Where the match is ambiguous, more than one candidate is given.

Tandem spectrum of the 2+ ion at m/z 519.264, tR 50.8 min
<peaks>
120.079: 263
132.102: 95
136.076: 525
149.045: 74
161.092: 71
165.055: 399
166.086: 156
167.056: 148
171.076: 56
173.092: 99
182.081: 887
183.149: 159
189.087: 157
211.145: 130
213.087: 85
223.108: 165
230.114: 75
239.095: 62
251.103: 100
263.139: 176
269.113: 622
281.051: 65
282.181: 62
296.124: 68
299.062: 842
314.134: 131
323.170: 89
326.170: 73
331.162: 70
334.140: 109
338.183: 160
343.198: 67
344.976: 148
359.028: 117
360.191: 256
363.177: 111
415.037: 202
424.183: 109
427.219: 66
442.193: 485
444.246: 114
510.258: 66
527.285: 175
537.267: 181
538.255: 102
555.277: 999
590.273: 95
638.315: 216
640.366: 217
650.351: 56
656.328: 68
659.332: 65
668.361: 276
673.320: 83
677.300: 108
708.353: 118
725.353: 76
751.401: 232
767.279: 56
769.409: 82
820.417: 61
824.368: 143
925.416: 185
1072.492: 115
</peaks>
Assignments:
182.081  y1
269.113  y2
211.145  b2
326.170  b3
427.219  b4
555.277  b5
668.361  b6
769.409  b7
251.103  y2-H2O
537.267  b5-H2O
538.255  b5-NH3
650.351  b6-H2O
751.401  b7-H2O
183.149  a2
527.285  a5
640.366  a6
510.258  parent-H2O²⁺
296.124  int. PDT-H2O
314.134  int. PDT
343.198  int. TQI
442.193  int. PDTQ
444.246  int. TQIT
656.328  int. PDTQIT
136.076  imm Y
Peptide call: LPDTQITSY
How sure: almost certain
PTMs: none | Monoisotopic mass: 1036.5077 Da | Matched intensity: 51% | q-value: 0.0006 | Protein's organism: Homo sapiens | Neutral mass: 1036.513 Da | Order taken from the database: L1-P2

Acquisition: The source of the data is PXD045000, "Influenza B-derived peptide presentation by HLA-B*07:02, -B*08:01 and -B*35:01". The sample under study is from Homo sapiens. The samples were not digested with a protease. The measurements were made on Q Exactive.